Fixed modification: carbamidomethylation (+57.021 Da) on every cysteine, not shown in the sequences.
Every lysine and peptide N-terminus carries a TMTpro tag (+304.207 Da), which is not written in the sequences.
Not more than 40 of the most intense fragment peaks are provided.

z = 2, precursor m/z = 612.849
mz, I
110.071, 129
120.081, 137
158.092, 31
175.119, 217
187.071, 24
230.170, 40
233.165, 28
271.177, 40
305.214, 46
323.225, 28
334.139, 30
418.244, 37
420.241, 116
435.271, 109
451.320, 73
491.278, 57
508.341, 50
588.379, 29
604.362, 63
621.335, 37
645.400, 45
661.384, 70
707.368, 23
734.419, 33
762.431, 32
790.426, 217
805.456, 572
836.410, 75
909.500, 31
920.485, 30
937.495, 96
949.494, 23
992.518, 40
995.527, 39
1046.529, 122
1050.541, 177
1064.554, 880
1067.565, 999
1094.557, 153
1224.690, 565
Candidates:
1. DAIGEFIR	very high
PTMs: only the fixed ones | Calculated monoisotopic mass: 1223.6835 Da | Explained intensity: 46% | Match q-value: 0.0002 | Species: Rattus norvegicus | Precursor neutral mass: 1223.683 Da | Stretches of unproven order: none
Assignments: 175.119 (y1), 435.271 (y3), 621.335 (y5), 734.419 (y6), 805.456 (y7), 420.241 (b1), 491.278 (b2), 604.362 (b3), 661.384 (b4), 790.426 (b5), 937.495 (b6), 158.092 (y1-NH3), 271.177 (y2-NH3), 418.244 (y3-NH3), 762.431 (a5), 909.500 (a6), 1224.690 (precursor), 334.139 (int GEF), 120.081 (Imm-F), 305.214 (whole tag)

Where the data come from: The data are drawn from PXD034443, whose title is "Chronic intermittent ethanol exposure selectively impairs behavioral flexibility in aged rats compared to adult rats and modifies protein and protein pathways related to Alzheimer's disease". Source species: Rattus norvegicus. Cleaved with trypsin. Source instrument: Q Exactive HF.